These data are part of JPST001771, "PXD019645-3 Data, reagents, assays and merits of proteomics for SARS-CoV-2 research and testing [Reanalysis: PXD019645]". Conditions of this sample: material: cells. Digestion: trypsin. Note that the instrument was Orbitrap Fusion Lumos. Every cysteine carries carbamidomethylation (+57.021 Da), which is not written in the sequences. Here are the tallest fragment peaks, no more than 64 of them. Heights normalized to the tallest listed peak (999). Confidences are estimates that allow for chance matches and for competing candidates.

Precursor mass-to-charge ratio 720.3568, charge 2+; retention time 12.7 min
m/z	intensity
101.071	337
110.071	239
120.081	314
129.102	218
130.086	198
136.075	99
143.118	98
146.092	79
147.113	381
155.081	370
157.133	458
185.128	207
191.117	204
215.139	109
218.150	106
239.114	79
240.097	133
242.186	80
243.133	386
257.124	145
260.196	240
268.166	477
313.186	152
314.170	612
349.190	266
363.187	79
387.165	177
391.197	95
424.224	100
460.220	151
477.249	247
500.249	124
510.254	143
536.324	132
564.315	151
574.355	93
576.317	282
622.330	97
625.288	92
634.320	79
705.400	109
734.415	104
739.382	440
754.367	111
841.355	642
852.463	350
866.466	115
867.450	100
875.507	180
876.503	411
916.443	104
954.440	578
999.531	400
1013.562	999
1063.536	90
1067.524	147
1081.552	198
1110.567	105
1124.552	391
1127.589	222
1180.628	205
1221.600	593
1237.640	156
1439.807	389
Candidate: AFPGIISEDFSEK
Confidence in the match: 99%
Other possibilities: none close
PTMs: none
Calculated monoisotopic mass: 1438.6980 Da
Matched intensity: 29%
Bonds covered: 9 of 12
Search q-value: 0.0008
Order taken from the database: A1-F2, S7-E8, S11-E12
Assignments:
101.071	337	?
110.071	239	?
120.081	314	imm. F
129.102	218	y1-H2O
130.086	198	y1-NH3
136.075	99	?
143.118	98	?
146.092	79	?
147.113	381	y1
155.081	370	?
157.133	458	?
185.128	207	?
191.117	204	a2
215.139	109	?
218.150	106	?
239.114	79	?
240.097	133	?
242.186	80	?
243.133	386	?
257.124	145	?
260.196	240	?
268.166	477	internal PGI
313.186	152	?
314.170	612	?
349.190	266	?
363.187	79	y3
387.165	177	?
391.197	95	?
424.224	100	?
460.220	151	?
477.249	247	?
500.249	124	?
510.254	143	y4
536.324	132	?
564.315	151	?
574.355	93	?
576.317	282	?
622.330	97	?
625.288	92	y5
634.320	79	?
705.400	109	?
734.415	104	?
739.382	440	?
754.367	111	?
841.355	642	y7
852.463	350	?
866.466	115	?
867.450	100	?
875.507	180	?
876.503	411	?
916.443	104	?
954.440	578	y8
999.531	400	?
1013.562	999	?
1063.536	90	?
1067.524	147	y9
1081.552	198	?
1110.567	105	?
1124.552	391	y10
1127.589	222	?
1180.628	205	?
1221.600	593	y11
1237.640	156	?
1439.807	389	?
Likely also present: ALQQFLYVQMAK (2+), giving b2 185.128, y2 218.150, b3 313.186, y3 349.190, y4 477.249, y5 576.317, y6 739.382, y7 852.463, y8 999.531, y9 1127.589